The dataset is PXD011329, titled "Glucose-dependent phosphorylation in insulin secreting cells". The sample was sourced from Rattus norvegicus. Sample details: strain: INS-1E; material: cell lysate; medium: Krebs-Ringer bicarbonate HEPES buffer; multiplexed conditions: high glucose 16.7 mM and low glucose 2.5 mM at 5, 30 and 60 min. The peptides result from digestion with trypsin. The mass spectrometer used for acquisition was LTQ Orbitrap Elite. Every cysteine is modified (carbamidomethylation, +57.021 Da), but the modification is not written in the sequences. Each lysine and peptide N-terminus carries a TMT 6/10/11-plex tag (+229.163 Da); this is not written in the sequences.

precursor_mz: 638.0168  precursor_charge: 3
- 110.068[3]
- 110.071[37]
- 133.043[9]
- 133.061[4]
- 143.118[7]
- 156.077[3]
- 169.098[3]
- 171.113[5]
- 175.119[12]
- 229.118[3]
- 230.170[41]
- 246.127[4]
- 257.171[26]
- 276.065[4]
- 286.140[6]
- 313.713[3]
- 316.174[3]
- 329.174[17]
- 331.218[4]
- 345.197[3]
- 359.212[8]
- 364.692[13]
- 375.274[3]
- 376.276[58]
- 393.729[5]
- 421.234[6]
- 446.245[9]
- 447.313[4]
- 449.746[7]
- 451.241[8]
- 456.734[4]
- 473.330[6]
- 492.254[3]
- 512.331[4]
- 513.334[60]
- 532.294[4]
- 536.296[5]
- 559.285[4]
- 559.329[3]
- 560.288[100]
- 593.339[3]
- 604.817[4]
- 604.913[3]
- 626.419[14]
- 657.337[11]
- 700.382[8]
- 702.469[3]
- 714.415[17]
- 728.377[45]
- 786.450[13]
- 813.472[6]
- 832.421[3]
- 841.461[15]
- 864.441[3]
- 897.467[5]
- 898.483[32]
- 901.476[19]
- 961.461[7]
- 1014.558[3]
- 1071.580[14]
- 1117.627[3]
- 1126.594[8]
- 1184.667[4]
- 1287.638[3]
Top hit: ESNPALGIDCLHK
Probability: 0.99
Other possibilities: nothing close
Mods: only the fixed ones; Calculated monoisotopic mass: 1911.0290 Da; Precursor error: -0.2 ppm; Matched intensity: 79%; Cleavages seen: 12 of 12; Species: Rattus norvegicus; Observed mass: 1911.029 Da; Residues the ladder does not order: none
Fragment annotation: 376.28 (y1), 513.33 (y2), 257.17 (y2++), 626.42 (y3), 313.71 (y3++), 786.45 (y4), 393.73 (y4++), 901.48 (y5), 451.24 (y5++), 1014.56 (y6), 1071.58 (y7), 536.30 (y7++), 1184.67 (y8), 359.21 (b1), 446.25 (b2), 560.29 (b3), 657.34 (b4), 728.38 (b5), 841.46 (b6), 898.48 (b7), 1126.59 (b9), 331.22 (a1), 532.29 (a3), 700.38 (a5), 813.47 (a6), 143.12 (LG-CO internal), 169.10 (PA internal), 171.11 (LG internal), 229.12 (ID internal), 276.07 (DC internal), 286.14 (GID internal), 110.07 (H immonium), 133.04 (C(cam) immonium), 230.17 (whole tag)